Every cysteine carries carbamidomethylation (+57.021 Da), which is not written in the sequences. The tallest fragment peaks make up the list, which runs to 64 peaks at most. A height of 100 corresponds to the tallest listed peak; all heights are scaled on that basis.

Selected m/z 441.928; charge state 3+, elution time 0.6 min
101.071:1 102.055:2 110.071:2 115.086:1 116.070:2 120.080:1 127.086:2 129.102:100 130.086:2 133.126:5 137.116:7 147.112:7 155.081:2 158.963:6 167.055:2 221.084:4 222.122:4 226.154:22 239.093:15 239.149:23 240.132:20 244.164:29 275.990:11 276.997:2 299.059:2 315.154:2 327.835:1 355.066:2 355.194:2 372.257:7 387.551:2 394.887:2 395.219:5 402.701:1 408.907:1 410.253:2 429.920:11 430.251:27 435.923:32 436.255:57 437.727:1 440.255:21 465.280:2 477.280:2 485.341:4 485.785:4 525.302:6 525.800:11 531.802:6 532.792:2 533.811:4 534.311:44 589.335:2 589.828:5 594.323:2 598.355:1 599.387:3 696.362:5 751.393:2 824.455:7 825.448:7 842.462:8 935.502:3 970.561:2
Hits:
  QKPKENNLKPK | 99%
PTMs: none
Intensity explained: 72%
Cleavages seen: 9 of 10
Taxon: Homo sapiens
Observed mass: 1322.762 Da
Peaks accounted for:
a1: 101.071
Imm-E: 102.055
b2-H2O^2: 120.080
y1-H2O: 129.102
y1-NH3: 130.086
y1: 147.112
y2-H2O: 226.154
b2-H2O: 239.149
b2-NH3: 240.132
y2: 244.164
int PKE: 355.194
y3: 372.257
parent-H2O^3: 435.923
parent-NH3^3: 436.255
b4-NH3: 465.280
y4: 485.341
y8^2: 485.785
y9-H2O^2: 525.302
y9-NH3^2: 525.800
b9-H2O^2: 531.802
y9^2: 534.311
b10^2: 589.335
b5-NH3: 594.323
y10^2: 598.355
y5: 599.387
int PKENNL: 696.362
y7-H2O: 824.455
y7-NH3: 825.448
y7: 842.462
y8: 970.561

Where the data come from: The analysed material came from Homo sapiens. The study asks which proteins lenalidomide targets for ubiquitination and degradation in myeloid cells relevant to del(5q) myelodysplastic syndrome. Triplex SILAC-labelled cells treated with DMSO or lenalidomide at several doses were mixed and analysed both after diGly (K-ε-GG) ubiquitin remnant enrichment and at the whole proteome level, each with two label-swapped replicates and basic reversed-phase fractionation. Sample conditions: extract: whole proteome; method: triplex SILAC (light/medium/heavy), basic reversed-phase fractionation, Q Exactive; silac mix: light lenalidomide 1 uM, medium lenalidomide 10 uM, heavy DMSO; fraction: 23. The digest was prepared with trypsin. How were the ions fragmented? By HCD.